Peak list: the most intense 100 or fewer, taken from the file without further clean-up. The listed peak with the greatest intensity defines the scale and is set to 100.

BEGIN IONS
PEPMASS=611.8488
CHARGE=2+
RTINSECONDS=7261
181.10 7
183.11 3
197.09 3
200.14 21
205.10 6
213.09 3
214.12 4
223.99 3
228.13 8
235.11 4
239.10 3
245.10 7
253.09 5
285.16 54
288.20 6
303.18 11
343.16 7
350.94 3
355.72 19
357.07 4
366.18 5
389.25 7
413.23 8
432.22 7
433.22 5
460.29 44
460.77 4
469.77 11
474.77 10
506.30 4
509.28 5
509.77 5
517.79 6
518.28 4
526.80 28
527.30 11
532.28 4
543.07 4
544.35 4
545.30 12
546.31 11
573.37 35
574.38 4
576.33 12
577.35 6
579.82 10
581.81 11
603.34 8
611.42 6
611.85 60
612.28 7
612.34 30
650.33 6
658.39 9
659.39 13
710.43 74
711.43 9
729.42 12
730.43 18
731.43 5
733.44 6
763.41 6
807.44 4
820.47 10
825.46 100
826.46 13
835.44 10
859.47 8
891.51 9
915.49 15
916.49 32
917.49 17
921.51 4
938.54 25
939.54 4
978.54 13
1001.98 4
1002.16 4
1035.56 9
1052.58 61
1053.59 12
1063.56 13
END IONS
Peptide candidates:
1. AVNIDHIATLR	0.99
Modified residues: none
Monoisotopic mass: 1221.6830 Da
From protein: Pyridoxine 5'-phosphate synthase (pdxJ, Q8KFJ5)
Precursor neutral mass: 1221.683 Da
Cleavage: one end was not made by the enzyme
Residues the ladder does not order: L10-R11
Peak labels:
int. NI-CO: 200.14
int. VN: 214.12
int. NI: 228.13
int. DH: 253.09
b3: 285.16
y2: 288.20
int. NID: 343.16
y6²⁺: 355.72
int. IDH: 366.18
y3: 389.25
y7²⁺: 413.23
y4: 460.29
y8-H2O²⁺: 460.77
y8²⁺: 469.77
y9-H2O²⁺: 517.79
y9-NH3²⁺: 518.28
y9²⁺: 526.80
y9²⁺ iso1: 527.30
y5: 573.37
y5 iso1: 574.38
y10²⁺: 576.33
parent-NH3²⁺: 603.34
parent²⁺: 611.85
b6: 650.33
y6: 710.43
y6 iso1: 711.43
b7: 763.41
y7-H2O: 807.44
y7: 825.46
y7 iso1: 826.46
y8-NH3: 921.51
y8: 938.54
y8 iso1: 939.54
y9-NH3: 1035.56
y9: 1052.58
y9 iso1: 1053.59

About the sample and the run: Species of origin: Chlorobaculum tepidum TLS. The sample: material: whole cell lysate; time: 40 hours post incubation. Protease for the digest: trypsin. Precursor fragmentation: HCD.